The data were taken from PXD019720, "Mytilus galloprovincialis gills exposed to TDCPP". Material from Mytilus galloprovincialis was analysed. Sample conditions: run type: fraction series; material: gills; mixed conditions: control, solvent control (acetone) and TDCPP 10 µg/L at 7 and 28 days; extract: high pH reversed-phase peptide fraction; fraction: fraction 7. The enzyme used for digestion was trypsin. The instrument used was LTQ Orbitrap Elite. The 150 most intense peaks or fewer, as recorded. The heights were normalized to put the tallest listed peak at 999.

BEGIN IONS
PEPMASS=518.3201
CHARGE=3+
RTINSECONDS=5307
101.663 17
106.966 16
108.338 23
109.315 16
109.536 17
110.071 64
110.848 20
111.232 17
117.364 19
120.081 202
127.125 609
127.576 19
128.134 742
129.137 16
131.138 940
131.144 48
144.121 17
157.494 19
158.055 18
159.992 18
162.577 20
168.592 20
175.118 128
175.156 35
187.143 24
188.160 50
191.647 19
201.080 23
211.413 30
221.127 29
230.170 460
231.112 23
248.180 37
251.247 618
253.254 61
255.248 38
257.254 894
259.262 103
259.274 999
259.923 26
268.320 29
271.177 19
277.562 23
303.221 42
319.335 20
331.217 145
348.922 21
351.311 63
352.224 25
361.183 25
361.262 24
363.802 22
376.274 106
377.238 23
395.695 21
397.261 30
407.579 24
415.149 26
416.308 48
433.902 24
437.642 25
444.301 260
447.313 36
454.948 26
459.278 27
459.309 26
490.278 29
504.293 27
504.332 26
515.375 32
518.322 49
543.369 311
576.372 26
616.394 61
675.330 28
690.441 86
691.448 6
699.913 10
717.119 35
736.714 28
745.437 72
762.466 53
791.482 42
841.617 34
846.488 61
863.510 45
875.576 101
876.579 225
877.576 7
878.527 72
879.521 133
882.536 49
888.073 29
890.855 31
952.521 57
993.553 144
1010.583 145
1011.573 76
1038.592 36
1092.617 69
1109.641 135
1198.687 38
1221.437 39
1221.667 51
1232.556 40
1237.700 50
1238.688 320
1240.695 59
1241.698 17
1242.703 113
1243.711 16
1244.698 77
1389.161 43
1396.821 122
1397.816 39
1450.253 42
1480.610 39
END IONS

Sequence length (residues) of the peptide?
The peptide is 9 residues long.

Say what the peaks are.
131.14 tag reporter, 128.13 tag reporter, 127.13 tag reporter, 230.17 cleaved tag, 543.37 b3, 444.30 b2, 120.08 immonium F, 1010.58 y6, 331.22 b1, 993.55 y6-NH3, 1109.64 y7, 175.12 y1, 690.44 b4, 745.44 y4-NH3, 1092.62 y7-NH3, 616.39 y3-NH3, 846.49 y5-NH3, 762.47 y4, 518.32 parent+++, 416.31 a2, 131.14 tag reporter, 863.51 y5, 791.48 b5, 303.22 a1, 515.38 a3, 129.14 tag reporter, 691.45 b4 M+1

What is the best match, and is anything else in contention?
(+229.16)-TIVFTETK(+229.16)R
Posterior probability: 0.99